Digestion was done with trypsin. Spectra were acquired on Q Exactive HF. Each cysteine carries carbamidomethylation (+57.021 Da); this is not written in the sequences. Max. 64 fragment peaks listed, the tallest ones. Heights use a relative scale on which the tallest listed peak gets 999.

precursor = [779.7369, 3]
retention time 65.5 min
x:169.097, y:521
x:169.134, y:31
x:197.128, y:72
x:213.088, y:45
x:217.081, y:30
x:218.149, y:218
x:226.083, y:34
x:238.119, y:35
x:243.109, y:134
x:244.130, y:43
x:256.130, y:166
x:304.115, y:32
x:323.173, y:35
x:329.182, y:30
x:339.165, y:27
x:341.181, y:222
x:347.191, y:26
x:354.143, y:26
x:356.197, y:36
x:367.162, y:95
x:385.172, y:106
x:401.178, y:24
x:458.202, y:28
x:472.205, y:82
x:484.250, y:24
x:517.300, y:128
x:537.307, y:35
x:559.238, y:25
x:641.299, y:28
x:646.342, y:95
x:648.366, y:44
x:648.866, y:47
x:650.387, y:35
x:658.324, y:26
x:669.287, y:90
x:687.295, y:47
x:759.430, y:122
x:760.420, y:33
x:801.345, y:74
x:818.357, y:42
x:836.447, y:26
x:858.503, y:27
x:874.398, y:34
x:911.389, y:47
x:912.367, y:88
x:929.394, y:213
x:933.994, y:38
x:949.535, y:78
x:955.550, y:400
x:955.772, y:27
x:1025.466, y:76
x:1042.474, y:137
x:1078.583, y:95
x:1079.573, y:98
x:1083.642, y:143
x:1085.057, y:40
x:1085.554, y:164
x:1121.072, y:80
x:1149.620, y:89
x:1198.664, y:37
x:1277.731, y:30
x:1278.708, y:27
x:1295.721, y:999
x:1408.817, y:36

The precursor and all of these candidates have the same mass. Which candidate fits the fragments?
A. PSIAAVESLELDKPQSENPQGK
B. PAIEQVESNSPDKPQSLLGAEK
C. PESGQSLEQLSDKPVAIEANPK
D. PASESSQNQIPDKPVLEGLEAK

Choice D (PASESSQNQIPDKPVLEGLEAK). Matches among the b and y ions: 0 for A, 4 for B, 0 for C and 22 for D.

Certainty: firm, 99%
Interpreted peaks:
  218.15 y2
  347.19 y3
  517.30 y5
  646.34 y6
  759.43 y7
  858.50 y8
  955.55 y9
  1083.64 y10
  1198.66 y11
  1295.72 y12
  648.37 y12^2
  1408.82 y13
  1085.06 y20^2
  169.10 b2
  256.13 b3
  385.17 b4
  472.21 b5
  559.24 b6
  687.30 b7
  801.35 b8
  929.39 b9
  1042.47 b10
  329.18 y3-18
  1278.71 y12-17
  760.42 y14-17^2
  238.12 b3-18
  367.16 b4-18
  669.29 b7-18
  911.39 b9-18
  912.37 b9-17
  1025.47 b10-17
  169.13 internal PV-28
  197.13 internal PV
  213.09 internal PD
  217.08 internal SE
  243.11 internal QN
  244.13 internal DK
  304.12 internal SES
  341.18 internal PDK
  356.20 internal NQI
  458.20 internal SQNQ
  484.25 internal QNQI
  537.31 internal PDKPV
  650.39 internal PDKPVL
  648.87 y12^2 isotope